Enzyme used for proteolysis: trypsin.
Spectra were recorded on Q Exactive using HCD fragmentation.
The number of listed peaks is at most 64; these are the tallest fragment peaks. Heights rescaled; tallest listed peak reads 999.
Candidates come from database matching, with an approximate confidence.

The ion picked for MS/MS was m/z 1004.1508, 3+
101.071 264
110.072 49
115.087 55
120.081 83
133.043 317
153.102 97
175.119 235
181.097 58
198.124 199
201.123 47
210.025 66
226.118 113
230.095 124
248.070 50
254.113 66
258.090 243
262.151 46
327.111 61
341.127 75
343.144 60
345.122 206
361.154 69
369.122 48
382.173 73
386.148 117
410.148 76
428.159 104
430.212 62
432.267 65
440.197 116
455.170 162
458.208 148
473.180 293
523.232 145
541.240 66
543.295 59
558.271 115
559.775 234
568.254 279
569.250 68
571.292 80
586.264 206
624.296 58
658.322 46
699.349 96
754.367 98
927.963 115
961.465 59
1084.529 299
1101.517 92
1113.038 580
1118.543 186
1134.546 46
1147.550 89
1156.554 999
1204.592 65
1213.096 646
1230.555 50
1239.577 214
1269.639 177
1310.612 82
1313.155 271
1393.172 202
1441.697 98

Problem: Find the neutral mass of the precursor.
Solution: In daltons, 3009.431, from (m/z − 1.00728) × 3.

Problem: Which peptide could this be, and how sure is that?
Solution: {"[Carbamidomethyl]-APC[Carbamidomethyl]SLLSGPSEFTVFLEPTTEEETRR": "85%"}

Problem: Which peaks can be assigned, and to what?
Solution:
101.071: a_1
120.081: F immonium
133.043: C(cam) immonium
175.119: y_1
198.124: a_2
201.123: internal-SL
226.118: b_2
230.095: internal-PC[Carbamidomethyl]-CO
248.070: internal-C[Carbamidomethyl]S
258.090: internal-PC[Carbamidomethyl]
327.111: internal-PC[Carbamidomethyl]S-H2O
343.144: internal-C[Carbamidomethyl]SL-H2O
345.122: internal-PC[Carbamidomethyl]S
361.154: internal-C[Carbamidomethyl]SL
386.148: b_3
432.267: y_3
455.170: b_4-H2O
458.208: internal-PC[Carbamidomethyl]SL
473.180: b_4
543.295: y_4-H2O
558.271: a_5
559.775: y_9++
568.254: b_5-H2O
571.292: internal-PC[Carbamidomethyl]SLL
586.264: b_5
624.296: y_10++
658.322: internal-PC[Carbamidomethyl]SLLS
699.349: b_6
754.367: y_12++
927.963: y_15++
961.465: y_25+++
1084.529: y_18++
1101.517: y_9-NH3
1113.038: y_19++
1118.543: y_9
1147.550: y_20-H2O++
1156.554: y_20++
1204.592: y_21-NH3++
1213.096: y_21++
1230.555: y_10-NH3
1269.639: y_22++
1313.155: y_23++
1393.172: y_24++
1441.697: y_25++